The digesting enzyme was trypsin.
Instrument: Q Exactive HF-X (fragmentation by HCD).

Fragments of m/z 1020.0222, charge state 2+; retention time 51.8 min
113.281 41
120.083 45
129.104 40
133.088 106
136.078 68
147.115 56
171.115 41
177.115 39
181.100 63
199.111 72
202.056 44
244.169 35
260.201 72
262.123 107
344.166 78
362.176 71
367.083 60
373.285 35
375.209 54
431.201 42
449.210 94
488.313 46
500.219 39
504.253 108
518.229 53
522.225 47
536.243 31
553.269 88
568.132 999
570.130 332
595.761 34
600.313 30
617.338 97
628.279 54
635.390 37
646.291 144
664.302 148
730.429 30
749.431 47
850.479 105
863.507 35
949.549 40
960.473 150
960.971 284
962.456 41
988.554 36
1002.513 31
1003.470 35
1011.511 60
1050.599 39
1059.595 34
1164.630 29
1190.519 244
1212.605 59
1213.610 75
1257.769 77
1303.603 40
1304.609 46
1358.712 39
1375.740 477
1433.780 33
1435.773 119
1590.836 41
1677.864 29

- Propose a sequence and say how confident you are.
  PTYSSQPNNTVTNFDILK
Confidence: 0.99

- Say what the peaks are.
  F immonium (120.083), y1-H2O (129.104), Y immonium (136.078), y1 (147.115), a2 (171.115), b2-H2O (181.100), b2 (199.111), y2 (260.201), b3-H2O (344.166), b3 (362.176), y3 (373.285), b4-H2O (431.201), b4 (449.210), y4 (488.313), b5-H2O (518.229), b5 (536.243), y5 (635.390), b6-H2O (646.291), b6 (664.302), y6 (749.431), y7 (850.479), y8 (949.549), precursor-NH3++ (1011.511), y9 (1050.599), y12-NH3 (1358.712), y12 (1375.740), y14 (1590.836), y15 (1677.864)